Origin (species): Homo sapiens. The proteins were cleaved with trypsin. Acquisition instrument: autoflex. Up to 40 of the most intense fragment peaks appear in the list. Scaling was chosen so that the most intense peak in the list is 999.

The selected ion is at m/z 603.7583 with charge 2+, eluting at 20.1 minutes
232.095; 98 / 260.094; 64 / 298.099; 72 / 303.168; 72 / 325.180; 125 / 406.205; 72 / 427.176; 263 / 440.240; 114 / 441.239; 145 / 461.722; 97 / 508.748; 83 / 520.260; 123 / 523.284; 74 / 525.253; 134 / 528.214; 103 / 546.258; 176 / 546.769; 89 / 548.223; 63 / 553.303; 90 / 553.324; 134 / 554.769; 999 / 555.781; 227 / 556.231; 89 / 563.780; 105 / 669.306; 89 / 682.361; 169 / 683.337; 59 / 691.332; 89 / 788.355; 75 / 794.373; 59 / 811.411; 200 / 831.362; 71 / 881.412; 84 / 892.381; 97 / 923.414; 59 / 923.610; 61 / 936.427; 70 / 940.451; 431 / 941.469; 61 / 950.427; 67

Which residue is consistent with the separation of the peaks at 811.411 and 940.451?
The residue mass of glutamate (E) is 129.043, which matches the gap of 129.040.

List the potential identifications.
S[+79.9663]VEEELHQR
ID confidence: 99%

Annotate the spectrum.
{"406.205": "y6++", "427.176": "b4-H3PO4", "440.240": "y3", "461.722": "y7-H2O++", "520.260": "y8++", "553.324": "y4", "554.769": "p-H3PO4++", "556.231": "b5-H3PO4", "669.306": "b6-H3PO4", "682.361": "y5", "794.373": "y6-NH3", "811.411": "y6", "923.414": "y7-NH3", "940.451": "y7"}